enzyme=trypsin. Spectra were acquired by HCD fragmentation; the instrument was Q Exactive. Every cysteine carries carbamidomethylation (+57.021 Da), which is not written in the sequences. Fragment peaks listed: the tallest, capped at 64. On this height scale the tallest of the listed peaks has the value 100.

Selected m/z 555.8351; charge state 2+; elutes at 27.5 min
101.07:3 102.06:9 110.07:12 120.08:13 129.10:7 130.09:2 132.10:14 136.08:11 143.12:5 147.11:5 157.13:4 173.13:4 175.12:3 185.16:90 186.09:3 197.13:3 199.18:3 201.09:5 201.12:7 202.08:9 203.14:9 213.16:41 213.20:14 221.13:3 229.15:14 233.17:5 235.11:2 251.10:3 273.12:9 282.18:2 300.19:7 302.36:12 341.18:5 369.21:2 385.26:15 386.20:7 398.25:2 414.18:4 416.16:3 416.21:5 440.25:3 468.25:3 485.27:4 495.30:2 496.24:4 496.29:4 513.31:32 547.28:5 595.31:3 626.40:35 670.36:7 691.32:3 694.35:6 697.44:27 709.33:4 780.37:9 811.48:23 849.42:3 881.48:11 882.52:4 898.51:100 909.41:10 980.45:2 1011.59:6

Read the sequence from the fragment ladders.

Converting the precursor at m/z 555.8351 (2+) to neutral mass gives 1109.656 Da.

Series: y; read from: C-terminus; start: water plus a proton (19.018):
y1 132.10: +113.08 = L/I
y2 229.15: +97.05 = P
y3 385.26: +156.11 = R
y4 513.31: +128.05 = Q
y5 626.40: +113.09 = L/I
y6 697.44: +71.04 = A
y7 811.48: +114.04 = N
y8 898.51: +87.03 = S
y9 1011.59: +113.08 = L/I
From: last y ion; to: whole peptide (MH+); difference: 99.07 = V

b fragments, read from the N-terminus, starting with one proton (1.007):
b2 213.16: +212.15 = maybe L/I + V; order not shown
b3 300.19: +87.03 = S
b5 485.27: +185.08 = maybe A + N, or G + Q; order not shown
b? 882.52: +397.25 = an open gap
From: last b ion; to: whole peptide (MH+ - H2O); difference: 210.13 = maybe L/I + P; order not shown

With a calculated mass of 1109.656 Da, VLSNALQRPL is the matched peptide. Note that the steps do not separate L from I.

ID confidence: 99%
Peak assignments: y8 898.51 | a2 185.16 | b2 213.16 | y5 626.40 | y4 513.31 | y6 697.44 | y7 811.48 | y3 385.26 | y1 132.10 | y2 229.15 | y8-NH3 881.48 | SNA internal 273.12 | SN internal 202.08 | LSNA internal 386.20 | b3 300.19 | LS internal 201.12 | y9 1011.59 | b8 882.52 | LS-CO internal 173.13 | b5 485.27 | y4-NH3 496.29 | b5-NH3 468.25 | Q immonium 101.07 | NA internal 186.09 | LQR internal 398.25 | y4-H2O 495.30 | b3-H2O 282.18